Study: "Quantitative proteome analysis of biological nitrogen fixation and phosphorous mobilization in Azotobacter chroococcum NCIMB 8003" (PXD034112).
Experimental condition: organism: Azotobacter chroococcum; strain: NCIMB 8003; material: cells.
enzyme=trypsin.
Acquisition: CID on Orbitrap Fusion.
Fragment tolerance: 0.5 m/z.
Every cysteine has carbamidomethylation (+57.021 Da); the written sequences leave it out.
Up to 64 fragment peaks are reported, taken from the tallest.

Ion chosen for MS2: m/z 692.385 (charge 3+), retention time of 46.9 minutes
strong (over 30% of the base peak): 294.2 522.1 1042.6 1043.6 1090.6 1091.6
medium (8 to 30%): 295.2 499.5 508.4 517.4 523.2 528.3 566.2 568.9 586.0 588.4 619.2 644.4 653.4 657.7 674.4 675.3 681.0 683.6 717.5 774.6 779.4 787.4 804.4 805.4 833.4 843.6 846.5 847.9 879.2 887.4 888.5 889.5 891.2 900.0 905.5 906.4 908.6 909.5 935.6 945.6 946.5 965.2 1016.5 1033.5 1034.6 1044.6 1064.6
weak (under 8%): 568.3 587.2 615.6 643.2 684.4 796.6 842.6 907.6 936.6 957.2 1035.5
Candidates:
  QGARDYLTKPVEENTLLK, confident, 99%
Calculated mass: 2074.1059 Da | Explained intensity: 51% | Bonds covered: 9 of 17 | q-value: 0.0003 | Measured neutral mass: 2074.133 Da | Order not shown by the fragments: Q1-D5, Y6-L7, N14-L16, L17-K18
Peak labels: 508.4 (b9-18^2), 517.4 (b9^2), 522.1 (y9^2), 528.3 (b5), 586.0 (y10^2), 588.4 (y5), 615.6 (b11^2), 717.5 (y6), 774.6 (y13^2), 787.4 (b7-17), 804.4 (b7), 805.4 (b7 isotope), 846.5 (y7), 888.5 (b8-17), 889.5 (b8-17 isotope), 905.5 (b8), 906.4 (b8 isotope), 908.6 (b16^2), 945.6 (y8), 965.2 (b17^2 or y17-18^2), 1033.5 (b9), 1034.6 (b9 isotope), 1042.6 (y9), 1043.6 (y9 isotope)